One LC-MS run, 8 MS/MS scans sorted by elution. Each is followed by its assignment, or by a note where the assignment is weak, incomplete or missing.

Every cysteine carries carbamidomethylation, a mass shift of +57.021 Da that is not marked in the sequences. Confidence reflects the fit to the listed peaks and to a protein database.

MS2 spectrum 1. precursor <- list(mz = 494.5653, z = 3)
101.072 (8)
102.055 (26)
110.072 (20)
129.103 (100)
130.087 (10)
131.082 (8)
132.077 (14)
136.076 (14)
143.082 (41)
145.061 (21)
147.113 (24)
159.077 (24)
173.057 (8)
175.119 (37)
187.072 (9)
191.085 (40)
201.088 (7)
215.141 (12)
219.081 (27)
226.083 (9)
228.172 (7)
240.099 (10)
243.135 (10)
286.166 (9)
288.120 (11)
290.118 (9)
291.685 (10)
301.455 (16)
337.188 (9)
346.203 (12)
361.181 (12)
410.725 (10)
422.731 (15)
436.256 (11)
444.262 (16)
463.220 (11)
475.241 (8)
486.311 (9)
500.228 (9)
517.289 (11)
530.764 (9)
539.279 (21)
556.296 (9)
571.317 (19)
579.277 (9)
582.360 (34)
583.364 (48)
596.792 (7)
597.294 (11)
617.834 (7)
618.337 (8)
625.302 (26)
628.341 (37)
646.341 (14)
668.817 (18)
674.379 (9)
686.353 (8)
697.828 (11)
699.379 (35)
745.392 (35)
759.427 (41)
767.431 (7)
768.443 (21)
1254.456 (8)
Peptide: SGSGDQEEGGFRVR as its M+1 isotope
Probability: 0.99
Ions assigned: 175.119 y1, 346.203 y6^2, 410.725 y7^2, 539.279 y9^2, 596.792 y10^2, 625.302 y11^2, 668.817 y12^2, 145.061 b2, 674.379 y6-NH3, 530.764 y9-NH3^2, 101.072 Imm-Q, 102.055 Imm-E, 597.294 y10^2 isotope

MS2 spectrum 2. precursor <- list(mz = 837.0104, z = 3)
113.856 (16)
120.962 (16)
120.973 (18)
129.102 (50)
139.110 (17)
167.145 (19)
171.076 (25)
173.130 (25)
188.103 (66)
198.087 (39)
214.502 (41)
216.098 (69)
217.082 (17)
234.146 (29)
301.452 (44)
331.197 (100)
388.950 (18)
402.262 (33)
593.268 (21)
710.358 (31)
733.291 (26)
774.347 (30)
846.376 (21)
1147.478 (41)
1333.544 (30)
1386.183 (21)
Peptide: NTVDEDDEKEWGDEEEEQPSK as its M+1 isotope
Probability: 0.90
Ions assigned: 234.146 y2, 331.197 y3, 846.376 y7, 1147.478 y10, 1333.544 y11, 216.098 b2, 129.102 y1-H2O, 198.087 b2-H2O, 188.103 a2

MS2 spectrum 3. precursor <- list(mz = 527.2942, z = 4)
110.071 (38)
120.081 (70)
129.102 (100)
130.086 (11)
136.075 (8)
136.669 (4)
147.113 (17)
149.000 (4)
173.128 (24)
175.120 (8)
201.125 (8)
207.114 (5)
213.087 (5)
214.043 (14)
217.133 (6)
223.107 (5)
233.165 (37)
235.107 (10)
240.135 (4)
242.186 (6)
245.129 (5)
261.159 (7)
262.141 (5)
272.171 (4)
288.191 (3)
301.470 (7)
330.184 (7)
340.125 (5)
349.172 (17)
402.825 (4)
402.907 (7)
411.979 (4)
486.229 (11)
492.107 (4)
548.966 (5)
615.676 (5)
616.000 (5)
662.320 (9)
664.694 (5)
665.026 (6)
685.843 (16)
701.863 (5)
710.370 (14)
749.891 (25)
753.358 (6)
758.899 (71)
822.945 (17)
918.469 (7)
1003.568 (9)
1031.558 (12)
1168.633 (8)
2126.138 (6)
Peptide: LFSIKPFYRPLGSIHSDK as its M+1 isotope
Probability: 0.99
Ions assigned: 147.113 y1, 262.141 y2, 349.172 y3, 486.229 y4, 710.370 y12^2, 758.899 y13^2, 822.945 y14^2, 548.966 y14^3, 615.676 y16^3, 664.694 y17^3, 261.159 b2, 129.102 y1-H2O, 130.086 y1-NH3, 235.107 y4-NH3^2, 701.863 y12-NH3^2, 749.891 y13-H2O^2, 330.184 b3-H2O, 233.165 a2, 173.128 internal SI-CO, 201.125 internal SI, 217.133 internal PF-CO, 242.186 internal IK, 245.129 internal PF, 340.125 internal HSD, 110.071 Imm-H, 120.081 Imm-F, 136.075 Imm-Y, 665.026 y17^3 isotope

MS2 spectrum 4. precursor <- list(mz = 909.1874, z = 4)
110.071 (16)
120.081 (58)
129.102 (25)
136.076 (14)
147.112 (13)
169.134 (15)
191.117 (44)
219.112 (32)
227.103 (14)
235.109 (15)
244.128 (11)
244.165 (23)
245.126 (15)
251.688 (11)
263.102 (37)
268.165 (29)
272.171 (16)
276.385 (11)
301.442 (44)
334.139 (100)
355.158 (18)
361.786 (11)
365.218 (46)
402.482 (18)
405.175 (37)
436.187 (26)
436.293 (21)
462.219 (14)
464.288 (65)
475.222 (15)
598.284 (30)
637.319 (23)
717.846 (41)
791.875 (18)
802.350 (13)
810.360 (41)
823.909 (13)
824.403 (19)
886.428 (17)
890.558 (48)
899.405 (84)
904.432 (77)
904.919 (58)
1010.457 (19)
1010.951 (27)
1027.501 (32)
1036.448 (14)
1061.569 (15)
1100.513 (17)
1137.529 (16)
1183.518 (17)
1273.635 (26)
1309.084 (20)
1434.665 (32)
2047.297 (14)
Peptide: AFDFAPPVAVPEQKDPDPEFPTVTHPNPEEGEK as its M+2 isotope
Probability: 0.90
Ions assigned: 147.112 y1, 462.219 y4, 802.350 y7, 899.405 y8, 1137.529 y10, 1434.665 y13, 717.846 y13^2, 904.432 y16^2, 1010.457 y18^2, 1309.084 y23^2, 1027.501 y28^3, 219.112 b2, 334.139 b3, 1100.513 b30^3, 129.102 y1-H2O, 191.117 a2, 227.103 internal PE, 235.109 internal FD-CO, 244.128 internal KD, 245.126 internal FP, 263.102 internal FD, 268.165 internal PVA, 355.158 internal PEQ, 365.218 internal APPV, 464.288 internal PPVAV, 598.284 internal PEQKD, 110.071 Imm-H, 120.081 Imm-F, 1010.951 y18^2 isotope

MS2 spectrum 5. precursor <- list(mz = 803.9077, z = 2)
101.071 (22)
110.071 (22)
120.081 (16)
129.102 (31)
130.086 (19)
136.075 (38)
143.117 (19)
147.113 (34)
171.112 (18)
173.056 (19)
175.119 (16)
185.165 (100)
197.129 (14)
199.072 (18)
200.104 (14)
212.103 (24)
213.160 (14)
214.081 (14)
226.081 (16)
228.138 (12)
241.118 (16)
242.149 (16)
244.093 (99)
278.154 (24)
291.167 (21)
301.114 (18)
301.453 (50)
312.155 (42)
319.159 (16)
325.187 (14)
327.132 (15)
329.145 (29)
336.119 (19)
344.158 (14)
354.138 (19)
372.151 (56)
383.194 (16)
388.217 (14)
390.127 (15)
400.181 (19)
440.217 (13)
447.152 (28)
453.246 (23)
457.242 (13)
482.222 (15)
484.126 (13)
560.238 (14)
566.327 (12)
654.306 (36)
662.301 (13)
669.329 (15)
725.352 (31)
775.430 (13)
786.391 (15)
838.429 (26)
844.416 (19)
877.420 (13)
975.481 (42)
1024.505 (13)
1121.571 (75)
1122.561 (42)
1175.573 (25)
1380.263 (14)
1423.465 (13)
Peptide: DGAAGIPNLQLYDMK as its M+1 isotope
Probability: 0.90
Ions assigned: 147.113 y1, 278.154 y2, 669.329 y5, 1024.505 y8, 1121.571 y9, 173.056 b2, 244.093 b3, 372.151 b5, 129.102 y1-H2O, 130.086 y1-NH3, 226.081 b3-H2O, 354.138 b5-H2O, 344.158 a5, 200.104 internal GAA, 242.149 internal AGI, 325.187 internal IPN, 453.246 internal PNLQ, 566.327 internal PNLQL, 101.071 Imm-Q, 136.075 Imm-Y

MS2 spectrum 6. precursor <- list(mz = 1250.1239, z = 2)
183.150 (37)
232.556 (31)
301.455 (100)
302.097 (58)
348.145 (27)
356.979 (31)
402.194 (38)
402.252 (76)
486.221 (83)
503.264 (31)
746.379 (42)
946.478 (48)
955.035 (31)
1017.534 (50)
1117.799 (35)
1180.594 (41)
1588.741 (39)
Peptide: ALDEGIPITSASYYATVTQDQVR as its M+1 isotope
Probability: 0.90
Ions assigned: 402.252 y3, 746.379 y6, 1017.534 y9, 1180.594 y10, 1588.741 y14, 486.221 b5, 302.097 internal DEG

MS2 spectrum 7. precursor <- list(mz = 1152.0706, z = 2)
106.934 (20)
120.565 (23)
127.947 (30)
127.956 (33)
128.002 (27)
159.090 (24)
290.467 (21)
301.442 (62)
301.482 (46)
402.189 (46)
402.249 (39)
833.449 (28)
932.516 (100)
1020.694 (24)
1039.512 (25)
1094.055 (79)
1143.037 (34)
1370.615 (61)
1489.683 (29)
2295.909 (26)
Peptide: DIWLREPESEDVPAFEITR as its M+1 isotope
Probability: 0.60
Ions assigned: 833.449 y7, 932.516 y8, 1094.055 y18^2, 1039.512 b8, 1370.615 b11, 159.090 Imm-W

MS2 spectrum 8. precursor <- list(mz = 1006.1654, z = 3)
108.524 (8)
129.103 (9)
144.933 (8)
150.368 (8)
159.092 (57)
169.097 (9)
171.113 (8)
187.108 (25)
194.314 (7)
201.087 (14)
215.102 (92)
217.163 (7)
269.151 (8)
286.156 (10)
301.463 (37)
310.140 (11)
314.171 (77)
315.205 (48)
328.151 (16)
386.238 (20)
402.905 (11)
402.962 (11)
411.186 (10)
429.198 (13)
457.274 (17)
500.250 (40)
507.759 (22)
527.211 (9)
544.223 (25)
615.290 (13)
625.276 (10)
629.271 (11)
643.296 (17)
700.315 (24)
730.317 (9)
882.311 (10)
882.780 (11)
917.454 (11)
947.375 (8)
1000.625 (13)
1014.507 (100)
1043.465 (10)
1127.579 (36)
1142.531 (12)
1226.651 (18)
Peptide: DVVWPTETDVSLAENMVLPTETEAAPAK as its M+3 isotope
Probability: 0.90
Ions assigned: 315.205 y3, 386.238 y4, 457.274 y5, 917.454 y9, 1014.507 y10, 507.759 y10^2, 1127.579 y11, 1226.651 y12, 215.102 b2, 314.171 b3, 500.250 b4, 1043.465 b9, 1142.531 b10, 129.103 y1-H2O, 187.108 a2, 169.097 internal AP, 201.087 internal AE, 286.156 internal VW, 310.140 internal PTE-H2O, 328.151 internal PTE, 429.198 internal PTET, 544.223 internal PTETD, 643.296 internal PTETDV, 159.092 Imm-W

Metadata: Sampled organism(s): Sus scrofa domesticus. Digested with trypsin. Measured on Q Exactive HF (HCD).